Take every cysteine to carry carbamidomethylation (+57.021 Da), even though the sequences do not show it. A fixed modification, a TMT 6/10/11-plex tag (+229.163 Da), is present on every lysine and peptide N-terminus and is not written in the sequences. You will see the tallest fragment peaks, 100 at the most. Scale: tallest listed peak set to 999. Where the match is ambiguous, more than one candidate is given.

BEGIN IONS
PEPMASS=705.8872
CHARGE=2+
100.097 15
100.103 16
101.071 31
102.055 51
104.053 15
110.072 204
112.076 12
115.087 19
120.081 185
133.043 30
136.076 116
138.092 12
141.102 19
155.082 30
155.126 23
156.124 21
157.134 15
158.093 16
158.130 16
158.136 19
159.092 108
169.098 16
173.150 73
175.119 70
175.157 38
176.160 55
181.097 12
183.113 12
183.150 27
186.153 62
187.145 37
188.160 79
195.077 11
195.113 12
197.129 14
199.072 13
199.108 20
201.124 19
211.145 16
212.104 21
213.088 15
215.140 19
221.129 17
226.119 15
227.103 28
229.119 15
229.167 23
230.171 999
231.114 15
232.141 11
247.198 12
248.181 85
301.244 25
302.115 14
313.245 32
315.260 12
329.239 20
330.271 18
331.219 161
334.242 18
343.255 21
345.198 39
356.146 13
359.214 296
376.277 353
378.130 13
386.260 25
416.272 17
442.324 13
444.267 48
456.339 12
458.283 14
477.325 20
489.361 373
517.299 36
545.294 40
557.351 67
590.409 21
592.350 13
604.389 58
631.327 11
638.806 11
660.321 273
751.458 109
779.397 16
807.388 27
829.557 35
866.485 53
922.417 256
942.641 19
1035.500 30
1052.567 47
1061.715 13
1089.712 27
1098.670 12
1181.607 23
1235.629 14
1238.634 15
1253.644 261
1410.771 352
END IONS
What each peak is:
  102.055 Imm-E
  120.081 Imm-F
  159.092 Imm-W
  230.171 tag ion
  331.219 a1
  359.214 b1
  376.277 y1
  378.130 internal-DFD
  489.361 y2
  517.299 a2
  545.294 b2
  604.389 y3
  660.321 b3
  751.458 y4
  779.397 a4
  807.388 b4
  866.485 y5
  922.417 b5
  1035.500 b6
  1052.567 y6
  1410.771 precursor
Putative peptide: EWDFDLK [0.99]
PTMs: only the fixed ones | Chemical formula: C61[13C]8H101N11[15N]2O18 | Bonds covered: 6 of 6 | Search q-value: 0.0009 | Protein match: Translation machinery-associated protein 16 (TMA16, Q96EY4) | Species: Homo sapiens | Observed mass: 1409.760 Da | Order not shown by the fragments: none

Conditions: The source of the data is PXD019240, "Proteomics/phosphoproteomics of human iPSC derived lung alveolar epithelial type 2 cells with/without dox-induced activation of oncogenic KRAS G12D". The sample under study is from Homo sapiens. The digest was prepared with trypsin. Note that the instrument was Q Exactive HF-X. The software merged each recognised isotope cluster into one peak at charge 1.